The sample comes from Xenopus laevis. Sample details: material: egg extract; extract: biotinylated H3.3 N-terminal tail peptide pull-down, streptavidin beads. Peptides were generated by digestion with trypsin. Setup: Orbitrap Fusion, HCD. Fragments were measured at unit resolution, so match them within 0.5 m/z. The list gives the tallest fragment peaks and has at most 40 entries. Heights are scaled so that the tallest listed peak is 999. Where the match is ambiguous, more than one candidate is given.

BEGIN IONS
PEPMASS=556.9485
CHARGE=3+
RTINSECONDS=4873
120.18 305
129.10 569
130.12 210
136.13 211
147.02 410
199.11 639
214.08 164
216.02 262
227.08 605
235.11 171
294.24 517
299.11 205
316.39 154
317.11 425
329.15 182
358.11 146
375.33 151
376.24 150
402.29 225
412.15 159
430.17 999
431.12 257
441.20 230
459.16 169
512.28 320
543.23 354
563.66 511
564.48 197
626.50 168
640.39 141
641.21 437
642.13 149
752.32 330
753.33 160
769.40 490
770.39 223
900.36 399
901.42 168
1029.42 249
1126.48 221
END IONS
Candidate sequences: {"TSQIIPEMQEAFFK": "99%"}
Mods: none | Error: +0.5 ppm | Intensity explained: 61% | Backbone bonds with an ion: 9 of 13 | Measured neutral mass: 1667.824 Da | Residues the ladder does not order: T1-Q3, E7-Q9
Explained peaks: 120.18 [immonium F], 129.10 [y(1)-18], 147.02 [y(1)], 294.24 [y(2)], 299.11 [b(3)-18], 317.11 [b(3)], 412.15 [b(4)-18], 430.17 [b(4)], 431.12 [b(4) M+1], 441.20 [y(3)], 512.28 [y(4)], 543.23 [b(5)], 563.66 [y(9)^2], 640.39 [b(6)], 641.21 [y(5)], 642.13 [y(5) M+1], 769.40 [y(6) or b(7)], 900.36 [y(7) or b(8)], 1029.42 [y(8)], 1126.48 [y(9)]